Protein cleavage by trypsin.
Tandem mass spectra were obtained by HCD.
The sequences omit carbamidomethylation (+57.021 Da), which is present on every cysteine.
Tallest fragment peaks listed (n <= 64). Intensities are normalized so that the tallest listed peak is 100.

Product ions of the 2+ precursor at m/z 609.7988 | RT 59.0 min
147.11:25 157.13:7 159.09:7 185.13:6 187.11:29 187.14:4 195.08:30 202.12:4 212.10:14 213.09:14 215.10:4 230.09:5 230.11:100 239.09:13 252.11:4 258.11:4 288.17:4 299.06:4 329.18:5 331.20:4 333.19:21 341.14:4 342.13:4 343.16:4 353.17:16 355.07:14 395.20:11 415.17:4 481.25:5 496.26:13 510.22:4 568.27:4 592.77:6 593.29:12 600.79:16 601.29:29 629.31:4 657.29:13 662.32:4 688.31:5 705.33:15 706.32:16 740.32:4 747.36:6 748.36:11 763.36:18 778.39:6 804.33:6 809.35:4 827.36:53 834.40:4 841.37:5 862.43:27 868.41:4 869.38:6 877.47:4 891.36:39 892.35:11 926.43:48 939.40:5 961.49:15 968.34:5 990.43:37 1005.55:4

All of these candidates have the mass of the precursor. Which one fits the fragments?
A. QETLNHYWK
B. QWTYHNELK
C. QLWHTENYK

A, that is, QETLNHYWK.

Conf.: 98%
Assignments: 147.11 y1; 159.09 imm(W); 230.11 a2; 258.11 b2; 333.19 y2; 341.14 b3-H2O; 342.13 b3-NH3; 353.17 b6-H2O 2+; 415.17 internal NHY; 481.25 y7 2+; 496.26 y3; 568.27 b5-H2O; 600.79 p-H2O 2+; 705.33 b6-H2O; 747.36 y5; 869.38 b7-NH3; 961.49 y7
Another precursor seems to contribute: TQVSM[Oxidation]FDM[Oxidation]TK (2+, m/z 610.27): 329.18 b3; 395.20 y3; 657.29 y5; 804.33 y6; 891.36 y7; 990.43 y8